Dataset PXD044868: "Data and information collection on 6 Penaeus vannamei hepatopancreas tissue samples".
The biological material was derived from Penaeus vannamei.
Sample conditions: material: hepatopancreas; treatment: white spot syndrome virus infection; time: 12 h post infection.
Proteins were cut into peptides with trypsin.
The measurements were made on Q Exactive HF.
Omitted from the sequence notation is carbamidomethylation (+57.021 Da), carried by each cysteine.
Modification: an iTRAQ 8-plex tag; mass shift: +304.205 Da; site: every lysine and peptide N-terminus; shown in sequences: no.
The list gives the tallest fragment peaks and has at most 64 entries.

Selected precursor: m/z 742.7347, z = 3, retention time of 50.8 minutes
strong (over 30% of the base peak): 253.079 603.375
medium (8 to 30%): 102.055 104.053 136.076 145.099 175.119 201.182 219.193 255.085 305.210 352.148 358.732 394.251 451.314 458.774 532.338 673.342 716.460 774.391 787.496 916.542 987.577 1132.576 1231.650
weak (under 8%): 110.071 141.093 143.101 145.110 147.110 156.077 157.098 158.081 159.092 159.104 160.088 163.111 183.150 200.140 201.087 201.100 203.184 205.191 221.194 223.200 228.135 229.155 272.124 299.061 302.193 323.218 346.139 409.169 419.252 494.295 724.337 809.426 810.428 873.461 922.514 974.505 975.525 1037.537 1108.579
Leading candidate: GGLAIAEAMADKENLD
Confidence: very high
PTMs: only the fixed ones
Formula: C81[13C]14H160N24[15N]2O32S
Calculated mass: 2225.1823 Da
Error: -0.0 ppm
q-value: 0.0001
Organism: Penaeus vannamei
Termini: one end was not made by the enzyme
Order not shown by the fragments: G1-G2, K12-D16
Peak identities: y5 (922.514); y6 (1037.537); y7 (1108.579); b2 (419.252); b3 (532.338); b4 (603.375); b5 (716.460); b6 (787.496); b7 (916.542); b8 (987.577); int. AEA (272.124); immonium E (102.055); immonium M (104.053); intact tag (305.210)